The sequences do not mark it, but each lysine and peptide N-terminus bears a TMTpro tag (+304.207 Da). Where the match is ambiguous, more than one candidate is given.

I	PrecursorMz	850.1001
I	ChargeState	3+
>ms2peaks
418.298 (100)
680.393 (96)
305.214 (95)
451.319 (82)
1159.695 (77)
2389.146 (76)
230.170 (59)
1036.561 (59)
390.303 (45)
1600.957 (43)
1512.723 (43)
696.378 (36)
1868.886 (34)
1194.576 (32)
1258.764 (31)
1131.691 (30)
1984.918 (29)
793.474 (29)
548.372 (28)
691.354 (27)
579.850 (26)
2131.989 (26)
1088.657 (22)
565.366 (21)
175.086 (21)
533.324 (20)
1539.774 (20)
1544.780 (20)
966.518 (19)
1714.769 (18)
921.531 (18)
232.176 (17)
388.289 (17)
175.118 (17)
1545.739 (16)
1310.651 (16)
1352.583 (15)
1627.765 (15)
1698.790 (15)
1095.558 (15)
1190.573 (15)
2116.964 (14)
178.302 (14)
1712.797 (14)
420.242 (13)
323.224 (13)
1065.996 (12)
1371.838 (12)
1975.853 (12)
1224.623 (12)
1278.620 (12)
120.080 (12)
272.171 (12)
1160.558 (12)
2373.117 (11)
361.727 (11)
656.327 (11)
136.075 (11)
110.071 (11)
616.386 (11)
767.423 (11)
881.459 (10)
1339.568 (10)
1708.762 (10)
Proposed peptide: IFDLQDW(ox)SQEDERDK
ID confidence: 90%
Mods: oxidation on W7 | Formula: C99[13C]14H172N24[15N]4O38 | Calculated mass: 2547.2738 Da | Error: +1.8 ppm | Explained intensity: 41% | Cleavages seen: 11 of 14 | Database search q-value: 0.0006 | Source protein: Succinate--CoA ligase [ADP-forming] subunit beta, mitochondrial (Sucla2, Q9Z2I9) | Position in protein: 288-302 | Measured neutral mass: 2547.278 Da
Peaks accounted for:
120.080,imm(F)
305.214,tag ion
361.727,y3(2+)
390.303,a1
418.298,b1
451.319,y1
565.366,b2
680.393,b3
793.474,b4
921.531,b5
966.518,y5
1036.561,b6
1065.996,y14(2+)
1095.558,y6
1310.651,y8
1512.723,y9
1868.886,y12

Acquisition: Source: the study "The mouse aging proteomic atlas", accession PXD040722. This sample is of Mus musculus origin. Protease for the digest: trypsin. Instrument used: Orbitrap Fusion Lumos.